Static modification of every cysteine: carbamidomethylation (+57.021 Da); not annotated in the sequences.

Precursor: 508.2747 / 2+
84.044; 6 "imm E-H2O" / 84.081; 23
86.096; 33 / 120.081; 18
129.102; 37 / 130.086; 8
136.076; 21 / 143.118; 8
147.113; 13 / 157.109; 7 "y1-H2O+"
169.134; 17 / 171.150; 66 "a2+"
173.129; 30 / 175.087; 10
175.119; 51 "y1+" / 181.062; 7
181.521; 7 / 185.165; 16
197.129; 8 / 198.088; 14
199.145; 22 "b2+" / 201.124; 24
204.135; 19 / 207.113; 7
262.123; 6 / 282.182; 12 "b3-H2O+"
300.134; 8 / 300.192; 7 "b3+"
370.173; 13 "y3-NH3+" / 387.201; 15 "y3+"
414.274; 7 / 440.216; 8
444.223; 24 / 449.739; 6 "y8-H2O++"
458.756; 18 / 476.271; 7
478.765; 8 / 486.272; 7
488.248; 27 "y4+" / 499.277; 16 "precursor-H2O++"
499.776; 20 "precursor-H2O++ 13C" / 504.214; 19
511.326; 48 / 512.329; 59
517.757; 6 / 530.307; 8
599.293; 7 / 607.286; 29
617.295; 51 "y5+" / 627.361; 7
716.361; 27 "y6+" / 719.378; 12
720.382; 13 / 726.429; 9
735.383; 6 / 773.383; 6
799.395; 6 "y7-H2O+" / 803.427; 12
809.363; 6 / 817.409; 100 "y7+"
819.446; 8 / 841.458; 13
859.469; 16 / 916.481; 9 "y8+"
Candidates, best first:
1) VVTVETPDR | confident
Formula: C43H74N12O16; Calculated monoisotopic mass: 1014.5346 Da; Intensity explained: 40%; Bond coverage: 7 of 8; Source protein: ATP-dependent zinc metalloprotease FTSH 7 (KIW84_011674, A0A9D5BFK3); Precursor neutral mass: 1014.535 Da; Order taken from the database: P7-D8

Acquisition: The sample was sourced from Lathyrus oleraceus. The proteins had been digested by trypsin. Spectra were acquired on Orbitrap Eclipse.